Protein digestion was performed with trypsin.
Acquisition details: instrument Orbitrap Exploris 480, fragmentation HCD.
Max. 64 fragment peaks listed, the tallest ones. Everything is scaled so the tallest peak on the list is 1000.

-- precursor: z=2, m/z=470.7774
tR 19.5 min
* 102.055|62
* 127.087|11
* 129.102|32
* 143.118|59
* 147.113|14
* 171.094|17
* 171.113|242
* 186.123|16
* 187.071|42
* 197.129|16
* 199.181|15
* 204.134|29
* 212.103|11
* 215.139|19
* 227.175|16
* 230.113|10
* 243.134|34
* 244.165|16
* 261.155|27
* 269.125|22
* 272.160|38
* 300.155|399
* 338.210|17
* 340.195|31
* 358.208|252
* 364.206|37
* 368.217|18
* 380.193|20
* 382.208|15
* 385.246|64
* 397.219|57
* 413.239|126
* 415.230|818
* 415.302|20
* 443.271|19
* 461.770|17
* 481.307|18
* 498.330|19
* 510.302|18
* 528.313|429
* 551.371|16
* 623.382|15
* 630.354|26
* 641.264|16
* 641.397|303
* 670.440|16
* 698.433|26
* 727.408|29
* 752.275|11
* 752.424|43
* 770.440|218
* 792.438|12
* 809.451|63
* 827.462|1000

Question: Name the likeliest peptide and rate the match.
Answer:
1) IGELIGPGGK (0.99)

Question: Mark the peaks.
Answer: 102.055: imm. E, 129.102: y(1)-H2O, 143.118: a(2), 147.113: y(1), 171.113: b(2), 186.123: y(2)-H2O, 187.071: int(GE), 199.181: int(LI-CO), 204.134: y(2), 212.103: int(GPG), 215.139: int(EL-CO), 227.175: int(LI), 243.134: int(EL), 261.155: y(3), 269.125: int(GPGG), 272.160: a(3), 300.155: b(3), 340.195: y(4)-H2O, 358.208: y(4), 385.246: a(4), 413.239: b(4), 415.230: y(5), 461.770: precursor-H2O^2, 528.313: y(6), 641.397: y(7), 752.424: y(8)-H2O, 770.440: y(8), 809.451: y(9)-H2O, 827.462: y(9)

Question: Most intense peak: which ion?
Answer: At m/z 827.462 the ion is y(9), which denotes the last 9 residues (GELIGPGGK), charge 1+.